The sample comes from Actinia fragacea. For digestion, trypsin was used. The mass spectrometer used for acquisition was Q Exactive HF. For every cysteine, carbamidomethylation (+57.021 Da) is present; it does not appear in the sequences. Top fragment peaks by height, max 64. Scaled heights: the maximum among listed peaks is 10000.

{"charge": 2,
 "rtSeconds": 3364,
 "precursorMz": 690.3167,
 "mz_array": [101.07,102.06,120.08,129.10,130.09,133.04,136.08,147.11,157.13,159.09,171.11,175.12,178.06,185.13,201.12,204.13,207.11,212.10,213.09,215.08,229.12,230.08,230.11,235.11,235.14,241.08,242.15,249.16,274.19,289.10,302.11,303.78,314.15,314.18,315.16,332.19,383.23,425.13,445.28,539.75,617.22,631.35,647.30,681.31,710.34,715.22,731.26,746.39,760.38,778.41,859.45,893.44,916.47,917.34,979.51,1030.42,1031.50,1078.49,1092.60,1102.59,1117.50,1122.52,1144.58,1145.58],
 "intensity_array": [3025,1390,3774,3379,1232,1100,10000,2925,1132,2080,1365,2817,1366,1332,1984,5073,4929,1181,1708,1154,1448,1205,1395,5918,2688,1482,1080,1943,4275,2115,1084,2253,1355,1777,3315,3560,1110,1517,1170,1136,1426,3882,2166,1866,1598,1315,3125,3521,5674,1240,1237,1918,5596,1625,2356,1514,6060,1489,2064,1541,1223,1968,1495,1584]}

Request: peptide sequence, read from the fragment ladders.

Neutral precursor mass: 1378.619 Da, from m/z 690.3167 at charge 2+.

y-ion ladder, read starting at the C-terminus, from H2O plus a proton (19.018):
y1 147.11: +128.09 = K
y2 204.13: +57.02 = G
y3 332.19: +128.06 = Q
y4 445.28: +113.09 = L/I
y5 631.35: +186.07 = W
y6 746.39: +115.04 = D
y7 893.44: +147.05 = F
y9 1122.52: +229.08 = a gap, perhaps D + N
From: last y ion; to: whole peptide (MH+); difference: 257.11 = a gap, perhaps A + W, or E + Q

Putting the steps together: [257.11][229.08]FDWLQGK. This is not a full sequence. Each L may be isoleucine.

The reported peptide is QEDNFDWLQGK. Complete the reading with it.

The gap of 257.11 is QE, calculated 257.101.
The gap of 229.08 is DN, calculated 229.070.
Peptide mass: 1378.615 Da (calculated).

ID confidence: confident
Fragment matches:
| m/z | ion |
|---|---|
| 101.07 | a1 |
| 102.06 | Imm-E |
| 120.08 | Imm-F |
| 129.10 | y1-H2O |
| 130.09 | y1-NH3 |
| 147.11 | y1 |
| 159.09 | Imm-W |
| 204.13 | y2 |
| 230.11 | a2 |
| 241.08 | b2-NH3 |
| 314.18 | y3-H2O |
| 315.16 | y3-NH3 |
| 332.19 | y3 |
| 445.28 | y4 |
| 617.22 | b5-NH3 |
| 631.35 | y5 |
| 681.31 | precursor-H2O 2+ |
| 731.26 | b6-H2O |
| 746.39 | y6 |
| 893.44 | y7 |
| 917.34 | b7-H2O |
| 1030.42 | b8-H2O |
| 1122.52 | y9 |